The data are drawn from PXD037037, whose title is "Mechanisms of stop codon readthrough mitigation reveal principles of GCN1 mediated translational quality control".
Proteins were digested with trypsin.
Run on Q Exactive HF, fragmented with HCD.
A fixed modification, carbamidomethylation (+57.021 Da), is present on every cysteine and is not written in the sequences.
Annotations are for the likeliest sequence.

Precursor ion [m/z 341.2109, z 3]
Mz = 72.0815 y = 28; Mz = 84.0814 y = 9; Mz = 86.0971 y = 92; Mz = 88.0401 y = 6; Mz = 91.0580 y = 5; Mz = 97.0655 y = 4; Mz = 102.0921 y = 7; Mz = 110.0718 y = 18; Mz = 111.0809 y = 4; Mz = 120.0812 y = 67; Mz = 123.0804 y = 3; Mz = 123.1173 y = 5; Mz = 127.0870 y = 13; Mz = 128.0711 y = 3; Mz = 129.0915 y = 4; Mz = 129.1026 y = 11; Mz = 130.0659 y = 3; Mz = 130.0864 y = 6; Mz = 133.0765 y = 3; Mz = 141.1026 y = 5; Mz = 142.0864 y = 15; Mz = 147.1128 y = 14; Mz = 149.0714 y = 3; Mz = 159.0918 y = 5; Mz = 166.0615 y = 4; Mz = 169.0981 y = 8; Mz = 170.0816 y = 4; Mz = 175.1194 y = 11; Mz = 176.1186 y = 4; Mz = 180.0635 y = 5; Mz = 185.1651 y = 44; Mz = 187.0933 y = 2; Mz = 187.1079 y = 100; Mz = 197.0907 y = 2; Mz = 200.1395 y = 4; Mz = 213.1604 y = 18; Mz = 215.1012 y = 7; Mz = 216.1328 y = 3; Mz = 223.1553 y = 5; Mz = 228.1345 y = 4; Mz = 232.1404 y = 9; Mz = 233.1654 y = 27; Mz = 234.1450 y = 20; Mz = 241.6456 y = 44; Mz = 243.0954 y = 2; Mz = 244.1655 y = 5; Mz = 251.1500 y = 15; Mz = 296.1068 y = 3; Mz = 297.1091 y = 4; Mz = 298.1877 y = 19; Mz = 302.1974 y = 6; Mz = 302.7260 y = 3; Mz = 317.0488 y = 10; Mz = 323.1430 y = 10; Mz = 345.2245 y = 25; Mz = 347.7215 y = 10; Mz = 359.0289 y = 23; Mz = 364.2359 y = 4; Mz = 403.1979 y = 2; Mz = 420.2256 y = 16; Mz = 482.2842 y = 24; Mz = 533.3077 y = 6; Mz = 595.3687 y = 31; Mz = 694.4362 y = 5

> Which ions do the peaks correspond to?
{"175.1194": "y1", "232.1404": "y2", "345.2245": "y3", "482.2842": "y4", "241.6456": "y4(2+)", "595.3687": "y5", "298.1877": "y5(2+)", "694.4362": "y6", "347.7215": "y6(2+)", "215.1012": "b2", "197.0907": "b2-18", "88.0401": "a1", "187.1079": "a2", "185.1651": "VI-28 internal", "213.1604": "VI internal", "223.1553": "LH-28 internal", "251.1500": "LH internal", "364.2359": "LHL internal", "72.0815": "imm(V)", "86.0971": "imm(L/I)", "110.0718": "imm(H)"}

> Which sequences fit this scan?
1) DVIVLHLGR - 0.99

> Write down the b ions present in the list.
b2.

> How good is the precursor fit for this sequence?
The expected m/z is 341.2099, making the error +2.8 ppm.

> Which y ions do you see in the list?
y1, y2, y3, y4, y5 and y6.